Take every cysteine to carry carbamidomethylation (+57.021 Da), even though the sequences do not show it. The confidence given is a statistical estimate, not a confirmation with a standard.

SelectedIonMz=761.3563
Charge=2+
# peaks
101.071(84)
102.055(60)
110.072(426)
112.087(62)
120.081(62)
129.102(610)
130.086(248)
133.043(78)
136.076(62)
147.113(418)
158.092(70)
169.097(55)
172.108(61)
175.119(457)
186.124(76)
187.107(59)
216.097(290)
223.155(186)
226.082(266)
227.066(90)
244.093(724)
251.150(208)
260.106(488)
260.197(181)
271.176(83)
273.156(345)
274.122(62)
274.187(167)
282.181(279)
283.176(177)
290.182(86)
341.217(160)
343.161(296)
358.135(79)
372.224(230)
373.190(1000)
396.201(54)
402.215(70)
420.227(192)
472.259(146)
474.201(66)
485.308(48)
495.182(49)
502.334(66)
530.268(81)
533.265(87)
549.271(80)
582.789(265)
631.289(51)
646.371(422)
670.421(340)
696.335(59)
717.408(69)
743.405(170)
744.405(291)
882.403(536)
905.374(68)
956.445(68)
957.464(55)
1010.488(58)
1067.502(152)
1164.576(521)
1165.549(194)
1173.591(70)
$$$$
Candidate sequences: {"NENPGKGEFECLK": "very strong"}
Elemental formula: C64H100N18O23S
Share of listed intensity explained: 41%
Backbone bonds with an ion: 9 of 12
Source protein: NADH-ubiquinone oxidoreductase 20.8 kDa subunit (B1O14.280, P21976)
Position in protein: 59-71
Protein's organism: Neurospora crassa
Observed mass: 1520.698 Da
Residues whose order the peaks leave open: N1-E2, P4-G5, G7-E8
Marked peaks:
102.055	immonium E
120.081	immonium F
129.102	y1-H2O
130.086	y1-NH3
133.043	immonium C(cam)
147.113	y1
216.097	a2
226.082	b2-H2O
227.066	b2-NH3
244.093	b2
260.197	y2
283.176	internal-PGK
358.135	b3
402.215	y3-H2O
420.227	y3
495.182	b5-NH3
549.271	y4
582.789	y10 2+
696.335	y5
882.403	y7
1010.488	y8
1164.576	y10

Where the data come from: The analysed material came from Neurospora crassa. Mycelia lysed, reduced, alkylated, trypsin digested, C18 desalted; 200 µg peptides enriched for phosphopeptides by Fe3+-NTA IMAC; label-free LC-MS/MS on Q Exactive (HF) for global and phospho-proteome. Digested with trypsin.